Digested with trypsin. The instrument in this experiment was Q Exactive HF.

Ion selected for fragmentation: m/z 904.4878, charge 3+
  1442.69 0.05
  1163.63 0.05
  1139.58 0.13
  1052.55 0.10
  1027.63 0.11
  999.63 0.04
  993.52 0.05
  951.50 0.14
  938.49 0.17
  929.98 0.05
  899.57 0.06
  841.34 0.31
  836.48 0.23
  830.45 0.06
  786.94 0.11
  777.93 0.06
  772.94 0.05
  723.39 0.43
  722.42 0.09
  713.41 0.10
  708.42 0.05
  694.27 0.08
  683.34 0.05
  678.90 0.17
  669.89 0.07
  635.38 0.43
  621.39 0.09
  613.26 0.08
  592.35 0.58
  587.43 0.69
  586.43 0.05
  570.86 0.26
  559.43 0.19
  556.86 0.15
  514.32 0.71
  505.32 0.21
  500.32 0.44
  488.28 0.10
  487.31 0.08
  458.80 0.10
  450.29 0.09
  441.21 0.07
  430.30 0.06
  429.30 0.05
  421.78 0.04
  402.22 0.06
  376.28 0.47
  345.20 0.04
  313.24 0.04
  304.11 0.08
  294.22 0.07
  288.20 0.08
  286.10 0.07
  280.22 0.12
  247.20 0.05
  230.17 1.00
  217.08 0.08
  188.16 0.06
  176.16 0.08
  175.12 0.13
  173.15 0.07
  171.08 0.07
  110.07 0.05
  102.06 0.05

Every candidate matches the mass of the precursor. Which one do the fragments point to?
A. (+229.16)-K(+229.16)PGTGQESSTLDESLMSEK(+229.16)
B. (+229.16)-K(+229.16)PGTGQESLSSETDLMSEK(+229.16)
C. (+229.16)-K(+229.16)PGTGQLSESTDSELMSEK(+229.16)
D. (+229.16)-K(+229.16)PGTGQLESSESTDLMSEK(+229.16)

D, peptide (+229.16)-K(+229.16)PGTGQLESSESTDLMSEK(+229.16). b and y ions with a match: 16 for A, 18 for B, 19 for C and 23 for D.

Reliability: 99%
Ions assigned: 102.06 (immonium E); 217.08 (internal-ES); 230.17 (whole tag); 286.10 (internal-ESS-H2O); 294.22 (b1^2); 304.11 (internal-ESS); 376.28 (y1); 421.78 (b4^2); 441.21 (internal-PGTGQ); 450.29 (b5^2); 487.31 (y2-H2O); 505.32 (y2); 514.32 (b6^2); 559.43 (a1); 570.86 (b7^2); 587.43 (b1); 592.35 (y3); 635.38 (b8^2); 669.89 (b9-H2O^2); 678.90 (b9^2); 713.41 (b10-H2O^2); 722.42 (b10^2); 723.39 (y4); 777.93 (b11-H2O^2); 786.94 (b11^2); 830.45 (b12^2); 836.48 (y5); 899.57 (b5); 929.98 (b14-NH3^2); 938.49 (b14^2); 951.50 (y6); 999.63 (a6); 1027.63 (b6); 1052.55 (y7); 1139.58 (y8); 1442.69 (y11)